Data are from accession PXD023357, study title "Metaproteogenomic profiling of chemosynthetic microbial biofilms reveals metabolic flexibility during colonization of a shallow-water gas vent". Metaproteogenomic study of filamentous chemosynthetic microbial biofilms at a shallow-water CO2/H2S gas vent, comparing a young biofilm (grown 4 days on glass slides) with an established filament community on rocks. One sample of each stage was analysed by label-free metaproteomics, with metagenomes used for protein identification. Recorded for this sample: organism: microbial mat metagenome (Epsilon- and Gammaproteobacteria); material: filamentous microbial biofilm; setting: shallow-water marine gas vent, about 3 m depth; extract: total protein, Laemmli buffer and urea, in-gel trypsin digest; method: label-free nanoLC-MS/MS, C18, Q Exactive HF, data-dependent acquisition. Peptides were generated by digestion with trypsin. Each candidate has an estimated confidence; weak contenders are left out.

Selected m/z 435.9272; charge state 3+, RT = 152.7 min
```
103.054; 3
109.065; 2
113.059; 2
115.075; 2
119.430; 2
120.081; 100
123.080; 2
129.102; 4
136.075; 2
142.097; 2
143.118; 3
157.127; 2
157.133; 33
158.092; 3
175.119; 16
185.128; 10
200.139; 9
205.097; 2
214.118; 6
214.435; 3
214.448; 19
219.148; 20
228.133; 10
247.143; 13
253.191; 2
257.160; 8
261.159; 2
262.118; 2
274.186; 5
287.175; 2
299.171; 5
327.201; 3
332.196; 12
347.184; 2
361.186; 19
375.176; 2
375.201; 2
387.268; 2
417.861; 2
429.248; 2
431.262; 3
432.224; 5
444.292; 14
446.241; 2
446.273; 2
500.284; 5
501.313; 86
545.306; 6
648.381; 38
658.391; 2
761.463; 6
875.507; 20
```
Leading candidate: AIFVNIFGGIVR (prob. 99%)
Modified residues: none | Calculated monoisotopic mass: 1304.7605 Da | Intensity explained: 86% | Cleavages seen: 10 of 11 | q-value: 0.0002 | Neutral mass: 1304.760 Da | Stretches of unproven order: A1-I2
What each peak is: 175.119 = y1; 274.186 = y2; 387.268 = y3; 444.292 = y4; 501.313 = y5; 648.381 = y6; 761.463 = y7; 875.507 = y8; 185.128 = b2; 332.196 = b3; 431.262 = b4; 545.306 = b5; 658.391 = b6; 158.092 = y1-17; 257.160 = y2-17; 157.133 = a2; 200.139 = internal NI-28; 205.097 = internal FG; 214.118 = internal VN; 219.148 = internal FV-28; 228.133 = internal NI; 247.143 = internal FV; 261.159 = internal IF; 262.118 = internal FGG; 327.201 = internal VNI; 361.186 = internal FVN; 375.201 = internal NIF; 432.224 = internal NIFG; 120.081 = immonium F